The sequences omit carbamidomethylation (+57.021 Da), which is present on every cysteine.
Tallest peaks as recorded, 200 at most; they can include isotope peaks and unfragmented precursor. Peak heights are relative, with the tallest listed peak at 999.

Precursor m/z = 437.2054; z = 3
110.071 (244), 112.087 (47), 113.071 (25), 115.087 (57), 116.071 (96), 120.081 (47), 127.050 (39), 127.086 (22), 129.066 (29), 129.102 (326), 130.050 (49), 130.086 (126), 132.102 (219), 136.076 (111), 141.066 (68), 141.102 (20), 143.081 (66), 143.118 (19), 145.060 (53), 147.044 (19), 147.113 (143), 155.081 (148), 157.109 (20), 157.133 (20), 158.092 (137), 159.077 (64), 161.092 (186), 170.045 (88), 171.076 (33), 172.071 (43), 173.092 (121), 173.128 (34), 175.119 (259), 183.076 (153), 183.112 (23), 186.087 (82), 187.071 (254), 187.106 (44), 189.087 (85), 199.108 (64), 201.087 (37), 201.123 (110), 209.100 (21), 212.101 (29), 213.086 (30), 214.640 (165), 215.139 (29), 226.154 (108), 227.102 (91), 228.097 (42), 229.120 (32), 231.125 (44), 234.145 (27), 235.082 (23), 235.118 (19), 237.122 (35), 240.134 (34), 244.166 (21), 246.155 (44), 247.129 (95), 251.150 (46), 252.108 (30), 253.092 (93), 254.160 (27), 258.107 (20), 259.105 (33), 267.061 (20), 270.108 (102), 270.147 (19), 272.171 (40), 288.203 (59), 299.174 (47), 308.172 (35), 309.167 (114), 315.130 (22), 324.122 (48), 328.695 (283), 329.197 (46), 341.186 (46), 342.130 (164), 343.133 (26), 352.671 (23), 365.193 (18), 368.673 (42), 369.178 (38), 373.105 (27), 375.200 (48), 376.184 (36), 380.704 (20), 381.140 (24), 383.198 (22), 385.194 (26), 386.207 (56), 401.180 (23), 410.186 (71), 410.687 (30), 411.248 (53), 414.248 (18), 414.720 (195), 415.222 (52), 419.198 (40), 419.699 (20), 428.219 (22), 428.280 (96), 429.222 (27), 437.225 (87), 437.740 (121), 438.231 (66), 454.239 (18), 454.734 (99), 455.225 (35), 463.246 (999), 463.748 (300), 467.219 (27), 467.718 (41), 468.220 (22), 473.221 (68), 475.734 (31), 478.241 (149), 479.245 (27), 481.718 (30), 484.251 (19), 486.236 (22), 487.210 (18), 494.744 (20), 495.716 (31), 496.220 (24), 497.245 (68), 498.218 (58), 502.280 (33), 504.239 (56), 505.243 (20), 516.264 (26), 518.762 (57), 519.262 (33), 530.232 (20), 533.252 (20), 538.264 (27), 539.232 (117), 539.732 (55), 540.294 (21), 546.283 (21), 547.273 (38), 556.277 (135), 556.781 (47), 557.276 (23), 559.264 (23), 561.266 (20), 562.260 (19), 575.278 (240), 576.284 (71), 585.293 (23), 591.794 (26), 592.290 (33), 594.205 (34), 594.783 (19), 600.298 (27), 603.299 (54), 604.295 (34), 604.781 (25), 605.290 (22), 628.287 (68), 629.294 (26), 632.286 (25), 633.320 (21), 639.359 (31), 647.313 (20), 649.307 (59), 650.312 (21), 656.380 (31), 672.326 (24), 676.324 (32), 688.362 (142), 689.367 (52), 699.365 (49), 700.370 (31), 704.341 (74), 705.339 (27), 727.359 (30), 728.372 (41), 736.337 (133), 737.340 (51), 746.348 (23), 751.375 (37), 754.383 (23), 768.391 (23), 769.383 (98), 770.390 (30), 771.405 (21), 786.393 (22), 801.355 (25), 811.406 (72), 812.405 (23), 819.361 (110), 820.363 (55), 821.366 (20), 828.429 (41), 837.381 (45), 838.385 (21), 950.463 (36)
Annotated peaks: 132.102 = y1 +L; 247.129 = y2 +D; 473.221 = y4 +PE; 950.463 = y8; 475.734 = y8++; 561.266 = y10++ +GN; 604.781 = y11++ +S; 189.087 = b2 +TS; 585.293 = b6; 837.381 = b8 +HD; 419.198 = b8++; 467.718 = b9++ +P; 229.120 = y2-H2O; 467.219 = y8-NH3++; 171.076 = b2-H2O; 228.097 = b3-H2O; 704.341 = b7-H2O; 352.671 = b7-H2O++; 819.361 = b8-H2O; 410.186 = b8-H2O++; 161.092 = a2; 110.071 = immonium H; 410.687 = b8-H2O++ iso1; 419.699 = b8++ iso1; 468.220 = b9++ iso1; 705.339 = b7-H2O iso1; 820.363 = b8-H2O iso1; 821.366 = b8-H2O iso2; 838.385 = b8 iso1
Possible sequences:
* TSGNPKHDPEDL 90%
Modifications: none | Elemental formula: C54H84N16O22 | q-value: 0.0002 | Source protein: Protein canopy homolog 4 (Cnpy4, Q8BQ47) | Residues: 234-245 | Precursor neutral mass: 1308.594 Da | Residues the ladder does not order: G3-N4, P5-K6, H7-D8

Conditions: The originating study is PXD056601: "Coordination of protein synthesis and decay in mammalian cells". The biological source of the sample is Mus musculus. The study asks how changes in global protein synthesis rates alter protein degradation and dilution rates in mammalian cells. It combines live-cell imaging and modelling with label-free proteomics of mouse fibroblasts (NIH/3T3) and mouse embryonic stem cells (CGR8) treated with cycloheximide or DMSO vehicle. Protein cleavage by trypsin. The instrument was Orbitrap Exploris 480, and the fragmentation method was HCD.